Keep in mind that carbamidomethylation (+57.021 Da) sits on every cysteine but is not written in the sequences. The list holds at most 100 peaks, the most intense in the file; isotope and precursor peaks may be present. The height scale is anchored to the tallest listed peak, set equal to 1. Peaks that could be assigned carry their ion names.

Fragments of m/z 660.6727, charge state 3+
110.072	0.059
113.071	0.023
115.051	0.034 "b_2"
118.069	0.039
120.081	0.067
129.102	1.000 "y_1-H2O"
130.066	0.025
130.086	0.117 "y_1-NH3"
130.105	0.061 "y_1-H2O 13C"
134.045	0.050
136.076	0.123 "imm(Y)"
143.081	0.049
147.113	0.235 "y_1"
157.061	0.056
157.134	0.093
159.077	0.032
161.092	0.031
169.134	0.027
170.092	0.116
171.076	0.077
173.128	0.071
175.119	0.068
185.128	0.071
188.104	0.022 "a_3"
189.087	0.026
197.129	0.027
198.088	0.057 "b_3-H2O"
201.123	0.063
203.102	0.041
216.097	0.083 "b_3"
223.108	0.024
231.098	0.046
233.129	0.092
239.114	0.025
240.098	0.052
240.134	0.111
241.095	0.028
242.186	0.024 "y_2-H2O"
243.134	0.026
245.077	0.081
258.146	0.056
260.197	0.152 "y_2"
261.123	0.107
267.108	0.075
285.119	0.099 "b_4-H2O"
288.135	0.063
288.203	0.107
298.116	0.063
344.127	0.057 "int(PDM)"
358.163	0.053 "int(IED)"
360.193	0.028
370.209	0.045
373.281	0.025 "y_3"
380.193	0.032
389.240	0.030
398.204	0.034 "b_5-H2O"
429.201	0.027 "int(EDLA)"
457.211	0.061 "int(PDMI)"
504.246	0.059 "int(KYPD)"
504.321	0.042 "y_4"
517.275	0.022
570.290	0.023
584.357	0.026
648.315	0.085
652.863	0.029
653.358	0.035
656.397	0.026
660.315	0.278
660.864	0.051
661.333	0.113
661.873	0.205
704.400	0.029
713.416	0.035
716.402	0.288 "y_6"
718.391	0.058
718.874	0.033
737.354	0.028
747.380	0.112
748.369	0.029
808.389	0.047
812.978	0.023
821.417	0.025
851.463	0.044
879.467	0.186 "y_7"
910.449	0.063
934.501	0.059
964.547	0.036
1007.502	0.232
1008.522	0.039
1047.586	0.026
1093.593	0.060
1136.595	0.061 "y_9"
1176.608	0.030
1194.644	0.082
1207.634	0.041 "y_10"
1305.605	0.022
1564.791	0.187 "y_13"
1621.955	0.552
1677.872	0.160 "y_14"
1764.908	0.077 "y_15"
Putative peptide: GGTSIEDLAEKYPDMIIK
Match confidence: almost certain
Calculated monoisotopic mass: 1978.9921 Da
Precursor error: +2.1 ppm
Matched intensity: 41%
Bond coverage: 12 of 17
Protein: Succinate--CoA ligase [ADP-forming] subunit beta, mitochondrial (LOC100835038, I1IBP6)
Taxon: Brachypodium distachyon

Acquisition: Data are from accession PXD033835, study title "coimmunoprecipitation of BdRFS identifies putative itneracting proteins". Source species: Brachypodium distachyon. The proteins had been digested by trypsin. Acquisition was done on Q Exactive HF. These are deconvoluted peaks, so an ion of higher charge, the precursor included, can appear at its 1+ m/z.